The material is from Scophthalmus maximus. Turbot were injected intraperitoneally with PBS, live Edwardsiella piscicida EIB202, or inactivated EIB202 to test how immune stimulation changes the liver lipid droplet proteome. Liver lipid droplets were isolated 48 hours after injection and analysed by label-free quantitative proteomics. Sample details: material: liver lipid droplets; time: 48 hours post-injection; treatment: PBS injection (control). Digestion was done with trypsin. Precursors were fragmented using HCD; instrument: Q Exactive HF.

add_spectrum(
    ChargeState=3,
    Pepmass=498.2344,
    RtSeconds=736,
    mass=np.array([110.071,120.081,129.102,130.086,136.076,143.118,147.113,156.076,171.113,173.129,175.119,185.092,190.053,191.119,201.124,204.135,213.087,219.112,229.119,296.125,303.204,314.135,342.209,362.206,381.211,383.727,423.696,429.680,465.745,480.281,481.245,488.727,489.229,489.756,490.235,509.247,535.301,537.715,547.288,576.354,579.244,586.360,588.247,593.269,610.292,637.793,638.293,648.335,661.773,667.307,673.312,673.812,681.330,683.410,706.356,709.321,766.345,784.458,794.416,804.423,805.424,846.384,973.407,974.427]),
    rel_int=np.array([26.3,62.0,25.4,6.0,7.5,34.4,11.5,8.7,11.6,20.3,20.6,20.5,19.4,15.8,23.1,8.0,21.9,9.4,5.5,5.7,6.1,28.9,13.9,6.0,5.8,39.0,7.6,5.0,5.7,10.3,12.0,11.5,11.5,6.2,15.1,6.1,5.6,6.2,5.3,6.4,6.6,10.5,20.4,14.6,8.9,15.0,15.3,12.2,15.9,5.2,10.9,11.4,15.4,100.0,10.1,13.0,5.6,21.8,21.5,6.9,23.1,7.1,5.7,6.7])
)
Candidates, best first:
#1 FAVEEAHYDQQR - confident, 99%
PTMs: none; Chemical formula: C65H93N19O22; Matched intensity: 26%; Backbone bonds with an ion: 6 of 11; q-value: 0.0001; Neutral mass: 1491.681 Da
Fragment matches:
  110.071 immonium H
  120.081 immonium F
  136.076 immonium Y
  175.119 y1
  191.119 a2
  219.112 b2
  423.696 y6²⁺
  579.244 y9-H2O²⁺
  588.247 y9²⁺
  637.793 y10²⁺
  638.293 y10²⁺ 13C
  673.312 y11²⁺
  673.812 y11²⁺ 13C
  709.321 y5
  766.345 b7-H2O
  846.384 y6